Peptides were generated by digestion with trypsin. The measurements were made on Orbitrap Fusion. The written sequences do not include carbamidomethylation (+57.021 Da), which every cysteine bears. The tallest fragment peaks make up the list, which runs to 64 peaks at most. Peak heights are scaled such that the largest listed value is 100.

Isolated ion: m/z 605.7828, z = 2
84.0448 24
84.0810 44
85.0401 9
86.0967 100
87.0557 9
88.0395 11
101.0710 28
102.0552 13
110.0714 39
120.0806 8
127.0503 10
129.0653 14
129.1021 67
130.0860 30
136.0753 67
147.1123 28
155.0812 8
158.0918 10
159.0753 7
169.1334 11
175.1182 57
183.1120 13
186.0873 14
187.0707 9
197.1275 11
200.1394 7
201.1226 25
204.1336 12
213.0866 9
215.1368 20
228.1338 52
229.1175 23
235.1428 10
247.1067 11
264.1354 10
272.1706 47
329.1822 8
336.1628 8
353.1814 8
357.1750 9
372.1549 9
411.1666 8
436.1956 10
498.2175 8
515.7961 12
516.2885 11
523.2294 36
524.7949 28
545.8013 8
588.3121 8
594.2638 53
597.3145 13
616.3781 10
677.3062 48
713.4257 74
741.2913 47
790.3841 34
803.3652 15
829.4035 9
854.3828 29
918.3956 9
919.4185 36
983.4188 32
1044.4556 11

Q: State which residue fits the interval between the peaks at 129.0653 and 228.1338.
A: The step is 99.0685; valine (V) has residue mass 99.0684 and matches it.

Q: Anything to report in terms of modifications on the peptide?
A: Yes, record oxidation on M6.

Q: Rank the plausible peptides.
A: GAVEIM(+15.99)ASTCR [99%]

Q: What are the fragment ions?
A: 84.04 E-H2O immonium, 86.10 L/I immonium, 101.07 a2, 102.06 E immonium, 129.07 b2, 158.09 y1-NH3, 175.12 y1, 200.14 a3, 228.13 b3, 329.18 a4, 357.18 b4, 436.20 y3, 523.23 y4, 594.26 y5, 741.29 y6, 790.38 y7-CH4SO, 854.38 y7, 983.42 y8